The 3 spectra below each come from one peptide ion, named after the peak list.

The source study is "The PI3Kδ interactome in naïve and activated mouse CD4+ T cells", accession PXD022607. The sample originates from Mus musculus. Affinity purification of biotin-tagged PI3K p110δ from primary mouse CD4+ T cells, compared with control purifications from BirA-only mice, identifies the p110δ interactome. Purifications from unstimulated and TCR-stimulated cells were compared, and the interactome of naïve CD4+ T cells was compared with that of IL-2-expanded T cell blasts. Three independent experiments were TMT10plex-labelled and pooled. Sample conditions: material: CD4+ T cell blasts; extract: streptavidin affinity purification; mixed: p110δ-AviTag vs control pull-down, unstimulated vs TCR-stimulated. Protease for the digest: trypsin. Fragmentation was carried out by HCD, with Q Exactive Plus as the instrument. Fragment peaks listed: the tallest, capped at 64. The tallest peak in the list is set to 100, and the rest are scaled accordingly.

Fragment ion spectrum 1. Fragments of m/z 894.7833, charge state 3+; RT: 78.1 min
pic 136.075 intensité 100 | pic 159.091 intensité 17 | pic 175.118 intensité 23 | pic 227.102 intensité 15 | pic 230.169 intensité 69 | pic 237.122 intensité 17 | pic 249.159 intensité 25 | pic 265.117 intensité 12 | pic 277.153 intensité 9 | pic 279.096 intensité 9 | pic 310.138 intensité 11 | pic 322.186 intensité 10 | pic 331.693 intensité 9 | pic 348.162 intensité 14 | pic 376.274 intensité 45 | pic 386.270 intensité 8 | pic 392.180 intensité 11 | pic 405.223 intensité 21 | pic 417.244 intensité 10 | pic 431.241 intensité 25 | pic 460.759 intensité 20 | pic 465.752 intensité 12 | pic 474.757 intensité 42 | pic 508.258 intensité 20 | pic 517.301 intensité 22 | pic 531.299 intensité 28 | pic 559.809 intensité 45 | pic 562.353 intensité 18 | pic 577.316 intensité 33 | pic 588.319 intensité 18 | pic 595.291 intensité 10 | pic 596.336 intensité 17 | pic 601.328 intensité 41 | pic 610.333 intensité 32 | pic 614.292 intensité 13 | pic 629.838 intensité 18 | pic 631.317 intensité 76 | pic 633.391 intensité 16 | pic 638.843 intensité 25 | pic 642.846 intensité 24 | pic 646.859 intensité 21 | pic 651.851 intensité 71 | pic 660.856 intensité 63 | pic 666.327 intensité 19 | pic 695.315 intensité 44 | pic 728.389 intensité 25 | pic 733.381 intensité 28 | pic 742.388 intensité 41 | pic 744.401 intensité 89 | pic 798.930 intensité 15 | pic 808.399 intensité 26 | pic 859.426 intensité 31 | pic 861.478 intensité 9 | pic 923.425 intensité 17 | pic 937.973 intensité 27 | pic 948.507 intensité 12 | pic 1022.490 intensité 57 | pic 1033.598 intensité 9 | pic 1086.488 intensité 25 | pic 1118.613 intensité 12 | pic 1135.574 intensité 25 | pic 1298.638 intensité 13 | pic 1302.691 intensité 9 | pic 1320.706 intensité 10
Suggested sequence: (+229.16)-RFQ(+0.98)AQSLGTTYIYDIPEM(+15.99)FR (prob. 90%) or (+229.16)-RFQAQ(+0.98)SLGTTYIYDIPEM(+15.99)FR (prob. 5%)
Cleavages seen: 15 of 19; Order not shown by the fragments: F2-Q3, A4-Q5, P16-M18
Fragment assignments, taking the likeliest candidate:
pic 136.075 intensité 100 (immonium Y) | pic 159.091 intensité 17 (?) | pic 175.118 intensité 23 (y1) | pic 227.102 intensité 15 (internal PE) | pic 230.169 intensité 69 (tag ion) | pic 237.122 intensité 17 (internal TY-CO) | pic 249.159 intensité 25 (internal YI-CO) | pic 265.117 intensité 12 (internal TY) | pic 277.153 intensité 9 (internal YI) | pic 279.096 intensité 9 (internal YD) | pic 310.138 intensité 11 (?) | pic 322.186 intensité 10 (y2) | pic 331.693 intensité 9 (b3++) | pic 348.162 intensité 14 (y5++) | pic 376.274 intensité 45 (?) | pic 386.270 intensité 8 (b1) | pic 392.180 intensité 11 (internal IYD) | pic 405.223 intensité 21 (y3-CH4SO) | pic 417.244 intensité 10 (?) | pic 431.241 intensité 25 (b5++) | pic 460.759 intensité 20 (?) | pic 465.752 intensité 12 (b6-H2O++) | pic 474.757 intensité 42 (b6++) | pic 508.258 intensité 20 (?) | pic 517.301 intensité 22 (?) | pic 531.299 intensité 28 (b7++) | pic 559.809 intensité 45 (b8++) | pic 562.353 intensité 18 (?) | pic 577.316 intensité 33 (?) | pic 588.319 intensité 18 (?) | pic 595.291 intensité 10 (?) | pic 596.336 intensité 17 (?) | pic 601.328 intensité 41 (b9-H2O++) | pic 610.333 intensité 32 (b9++) | pic 614.292 intensité 13 (?) | pic 629.838 intensité 18 (?) | pic 631.317 intensité 76 (y5-CH4SO) | pic 633.391 intensité 16 (?) | pic 638.843 intensité 25 (?) | pic 642.846 intensité 24 (?) | pic 646.859 intensité 21 (?) | pic 651.851 intensité 71 (b10-H2O++) | pic 660.856 intensité 63 (b10++) | pic 666.327 intensité 19 (?) | pic 695.315 intensité 44 (y5) | pic 728.389 intensité 25 (?) | pic 733.381 intensité 28 (b11-H2O++) | pic 742.388 intensité 41 (b11++) | pic 744.401 intensité 89 (y6-CH4SO) | pic 798.930 intensité 15 (b12++) | pic 808.399 intensité 26 (y6) | pic 859.426 intensité 31 (y7-CH4SO) | pic 861.478 intensité 9 (b5) | pic 923.425 intensité 17 (y7) | pic 937.973 intensité 27 (b14++) | pic 948.507 intensité 12 (b6) | pic 1022.490 intensité 57 (y8-CH4SO) | pic 1033.598 intensité 9 (?) | pic 1086.488 intensité 25 (y8) | pic 1118.613 intensité 12 (b8) | pic 1135.574 intensité 25 (y9-CH4SO) | pic 1298.638 intensité 13 (y10-CH4SO) | pic 1302.691 intensité 9 (b10-H2O) | pic 1320.706 intensité 10 (b10)

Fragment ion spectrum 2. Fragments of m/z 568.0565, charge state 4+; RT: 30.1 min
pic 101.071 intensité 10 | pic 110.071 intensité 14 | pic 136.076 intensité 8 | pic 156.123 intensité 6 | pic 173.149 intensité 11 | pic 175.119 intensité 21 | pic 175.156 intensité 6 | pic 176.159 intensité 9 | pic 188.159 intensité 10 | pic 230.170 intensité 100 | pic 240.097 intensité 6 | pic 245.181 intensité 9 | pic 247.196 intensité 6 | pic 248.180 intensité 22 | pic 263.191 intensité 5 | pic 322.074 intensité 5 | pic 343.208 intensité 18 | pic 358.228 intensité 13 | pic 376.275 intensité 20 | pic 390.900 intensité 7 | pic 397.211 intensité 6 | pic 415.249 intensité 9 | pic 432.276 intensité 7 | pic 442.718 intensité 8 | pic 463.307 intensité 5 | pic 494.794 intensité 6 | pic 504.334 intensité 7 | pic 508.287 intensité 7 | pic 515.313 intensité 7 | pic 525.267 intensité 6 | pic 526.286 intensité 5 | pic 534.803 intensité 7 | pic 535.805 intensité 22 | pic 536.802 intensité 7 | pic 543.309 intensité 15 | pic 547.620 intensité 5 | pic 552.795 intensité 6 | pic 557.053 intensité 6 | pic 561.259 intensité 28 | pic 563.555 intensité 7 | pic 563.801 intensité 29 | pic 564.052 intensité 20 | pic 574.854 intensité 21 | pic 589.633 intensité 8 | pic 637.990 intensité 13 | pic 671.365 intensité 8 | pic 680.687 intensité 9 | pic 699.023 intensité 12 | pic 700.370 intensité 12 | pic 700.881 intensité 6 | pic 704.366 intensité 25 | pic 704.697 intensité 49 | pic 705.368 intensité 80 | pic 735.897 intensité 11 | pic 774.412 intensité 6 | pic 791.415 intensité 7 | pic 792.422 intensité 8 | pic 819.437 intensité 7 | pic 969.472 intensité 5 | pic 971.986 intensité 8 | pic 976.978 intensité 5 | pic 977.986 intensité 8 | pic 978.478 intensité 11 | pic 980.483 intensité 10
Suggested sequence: (+229.16)-QGQQQAGGDGK(+229.16)TEQK(+229.16) with a sodium ion in place of a proton (+21.982 Da); the site is not settled (prob. 90%)
Fragment assignments:
pic 101.071 intensité 10 (immonium Q) | pic 110.071 intensité 14 (?) | pic 136.076 intensité 8 (?) | pic 156.123 intensité 6 (?) | pic 173.149 intensité 11 (?) | pic 175.119 intensité 21 (?) | pic 175.156 intensité 6 (?) | pic 176.159 intensité 9 (?) | pic 188.159 intensité 10 (?) | pic 230.170 intensité 100 (tag ion) | pic 240.097 intensité 6 (?) | pic 245.181 intensité 9 (?) | pic 247.196 intensité 6 (?) | pic 248.180 intensité 22 (?) | pic 263.191 intensité 5 (?) | pic 322.074 intensité 5 (?) | pic 343.208 intensité 18 (?) | pic 358.228 intensité 13 (b1) | pic 376.275 intensité 20 (y1) | pic 390.900 intensité 7 (?) | pic 397.211 intensité 6 (?) | pic 415.249 intensité 9 (b2) | pic 432.276 intensité 7 (?) | pic 442.718 intensité 8 (?) | pic 463.307 intensité 5 (?) | pic 494.794 intensité 6 (?) | pic 504.334 intensité 7 (y2) | pic 508.287 intensité 7 (?) | pic 515.313 intensité 7 (a3) | pic 525.267 intensité 6 (?) | pic 526.286 intensité 5 (b3-NH3) | pic 534.803 intensité 7 (?) | pic 535.805 intensité 22 (?) | pic 536.802 intensité 7 (?) | pic 543.309 intensité 15 (b3) | pic 547.620 intensité 5 (?) | pic 552.795 intensité 6 (?) | pic 557.053 intensité 6 (?) | pic 561.259 intensité 28 (?) | pic 563.555 intensité 7 (p-H2O++++) | pic 563.801 intensité 29 (p-NH3++++) | pic 564.052 intensité 20 (p-NH3++++ isotope) | pic 574.854 intensité 21 (y6++) | pic 589.633 intensité 8 (?) | pic 637.990 intensité 13 (?) | pic 671.365 intensité 8 (b4) | pic 680.687 intensité 9 (?) | pic 699.023 intensité 12 (?) | pic 700.370 intensité 12 (?) | pic 700.881 intensité 6 (?) | pic 704.366 intensité 25 (?) | pic 704.697 intensité 49 (?) | pic 705.368 intensité 80 (?) | pic 735.897 intensité 11 (y10++) | pic 774.412 intensité 6 (?) | pic 791.415 intensité 7 (y11-NH3++) | pic 792.422 intensité 8 (?) | pic 819.437 intensité 7 (?) | pic 969.472 intensité 5 (?) | pic 971.986 intensité 8 (?) | pic 976.978 intensité 5 (?) | pic 977.986 intensité 8 (?) | pic 978.478 intensité 11 (?) | pic 980.483 intensité 10 (?)

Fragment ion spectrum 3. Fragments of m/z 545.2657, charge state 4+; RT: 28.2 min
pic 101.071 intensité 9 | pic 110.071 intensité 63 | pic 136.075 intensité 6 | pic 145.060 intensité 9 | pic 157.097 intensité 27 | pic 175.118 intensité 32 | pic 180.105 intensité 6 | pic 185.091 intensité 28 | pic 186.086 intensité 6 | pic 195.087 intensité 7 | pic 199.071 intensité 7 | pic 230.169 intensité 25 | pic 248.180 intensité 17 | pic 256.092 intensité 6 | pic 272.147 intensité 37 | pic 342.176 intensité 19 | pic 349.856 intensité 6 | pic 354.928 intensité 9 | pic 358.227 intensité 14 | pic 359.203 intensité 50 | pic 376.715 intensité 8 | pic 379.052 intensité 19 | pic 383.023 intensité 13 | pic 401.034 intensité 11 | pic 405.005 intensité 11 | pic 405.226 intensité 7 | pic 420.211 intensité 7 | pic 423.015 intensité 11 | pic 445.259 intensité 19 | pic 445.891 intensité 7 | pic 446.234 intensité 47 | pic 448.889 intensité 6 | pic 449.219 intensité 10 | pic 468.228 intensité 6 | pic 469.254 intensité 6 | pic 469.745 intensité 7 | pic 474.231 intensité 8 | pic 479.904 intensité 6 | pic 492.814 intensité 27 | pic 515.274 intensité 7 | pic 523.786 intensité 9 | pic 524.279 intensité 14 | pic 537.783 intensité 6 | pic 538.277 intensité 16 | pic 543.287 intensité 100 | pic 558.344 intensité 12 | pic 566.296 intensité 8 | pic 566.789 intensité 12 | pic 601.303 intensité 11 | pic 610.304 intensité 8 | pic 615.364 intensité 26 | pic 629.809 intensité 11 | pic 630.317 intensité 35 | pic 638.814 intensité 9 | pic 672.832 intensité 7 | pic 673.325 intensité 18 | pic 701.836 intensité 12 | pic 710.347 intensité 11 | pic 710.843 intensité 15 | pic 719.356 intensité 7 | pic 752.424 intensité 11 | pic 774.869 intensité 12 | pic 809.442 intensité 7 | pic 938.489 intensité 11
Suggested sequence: (+229.16)-QSLGHGQ(+0.98)HGSGSGQSPSPSR (prob. 95%)
Cleavages seen: 17 of 19; Order not shown by the fragments: S12-G13, P18-S19
Fragment assignments:
pic 101.071 intensité 9 (immonium Q) | pic 110.071 intensité 63 (immonium H) | pic 136.075 intensité 6 (?) | pic 145.060 intensité 9 (internal GS) | pic 157.097 intensité 27 (internal SP-CO) | pic 175.118 intensité 32 (y1) | pic 180.105 intensité 6 (y3++) | pic 185.091 intensité 28 (internal SP) | pic 186.086 intensité 6 (internal GQ) | pic 195.087 intensité 7 (internal GH) | pic 199.071 intensité 7 (?) | pic 230.169 intensité 25 (tag ion) | pic 248.180 intensité 17 (?) | pic 256.092 intensité 6 (?) | pic 272.147 intensité 37 (y5++) | pic 342.176 intensité 19 (y3-NH3) | pic 349.856 intensité 6 (?) | pic 354.928 intensité 9 (?) | pic 358.227 intensité 14 (b1) | pic 359.203 intensité 50 (y3) | pic 376.715 intensité 8 (b5++) | pic 379.052 intensité 19 (?) | pic 383.023 intensité 13 (?) | pic 401.034 intensité 11 (?) | pic 405.005 intensité 11 (?) | pic 405.226 intensité 7 (b6++) | pic 420.211 intensité 7 (?) | pic 423.015 intensité 11 (?) | pic 445.259 intensité 19 (b2) | pic 445.891 intensité 7 (?) | pic 446.234 intensité 47 (y4) | pic 448.889 intensité 6 (?) | pic 449.219 intensité 10 (?) | pic 468.228 intensité 6 (?) | pic 469.254 intensité 6 (?) | pic 469.745 intensité 7 (b7++) | pic 474.231 intensité 8 (b13+++) | pic 479.904 intensité 6 (?) | pic 492.814 intensité 27 (?) | pic 515.274 intensité 7 (?) | pic 523.786 intensité 9 (?) | pic 524.279 intensité 14 (?) | pic 537.783 intensité 6 (?) | pic 538.277 intensité 16 (b8++) | pic 543.287 intensité 100 (y5) | pic 558.344 intensité 12 (b3) | pic 566.296 intensité 8 (?) | pic 566.789 intensité 12 (b9++) | pic 601.303 intensité 11 (b10-H2O++) | pic 610.304 intensité 8 (b10++) | pic 615.364 intensité 26 (b4) | pic 629.809 intensité 11 (b11-H2O++) | pic 630.317 intensité 35 (y6) | pic 638.814 intensité 9 (b11++) | pic 672.832 intensité 7 (?) | pic 673.325 intensité 18 (b12-H2O++) | pic 701.836 intensité 12 (b13-H2O++) | pic 710.347 intensité 11 (?) | pic 710.843 intensité 15 (b13++) | pic 719.356 intensité 7 (?) | pic 752.424 intensité 11 (b5) | pic 774.869 intensité 12 (b14++) | pic 809.442 intensité 7 (b6) | pic 938.489 intensité 11 (b7)